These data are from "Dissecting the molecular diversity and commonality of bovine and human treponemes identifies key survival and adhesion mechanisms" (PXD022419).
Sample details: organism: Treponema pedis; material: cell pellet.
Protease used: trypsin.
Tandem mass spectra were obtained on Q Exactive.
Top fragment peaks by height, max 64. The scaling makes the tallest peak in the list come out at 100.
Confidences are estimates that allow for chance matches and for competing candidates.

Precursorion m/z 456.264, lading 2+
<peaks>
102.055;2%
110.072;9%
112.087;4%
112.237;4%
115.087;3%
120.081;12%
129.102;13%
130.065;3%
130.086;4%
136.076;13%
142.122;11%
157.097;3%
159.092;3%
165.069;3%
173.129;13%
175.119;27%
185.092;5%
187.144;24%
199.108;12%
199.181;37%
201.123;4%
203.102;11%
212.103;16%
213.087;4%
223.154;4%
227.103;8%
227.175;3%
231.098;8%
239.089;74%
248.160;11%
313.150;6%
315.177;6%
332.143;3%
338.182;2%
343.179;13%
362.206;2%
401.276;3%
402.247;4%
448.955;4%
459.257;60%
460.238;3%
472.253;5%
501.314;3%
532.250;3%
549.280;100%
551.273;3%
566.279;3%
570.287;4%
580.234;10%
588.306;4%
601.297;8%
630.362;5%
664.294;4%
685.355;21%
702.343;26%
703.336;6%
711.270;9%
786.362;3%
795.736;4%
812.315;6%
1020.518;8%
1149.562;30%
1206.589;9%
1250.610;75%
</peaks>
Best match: IIPEPNTK - almost certain, 99%
Modifications: none
Bond coverage: 5 of 7
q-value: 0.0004
Residues the ladder does not order: T7-K8
Fragment assignments: imm(E) 102.055, y1-H2O+ 129.102, y1-NH3+ 130.086, a2+ 199.181, b2+ 227.175, y2+ 248.160, y6++ 343.179, y3+ 362.206, y4+ 459.257, y5-H2O+ 570.287, y5+ 588.306, y6+ 685.355
Looks chimeric with: ITETVRDPNYR (3+), giving y1+ 175.119, y2+ 338.182, y4+ 549.280, y8+ 1020.518, y9+ 1149.562, y10+ 1250.610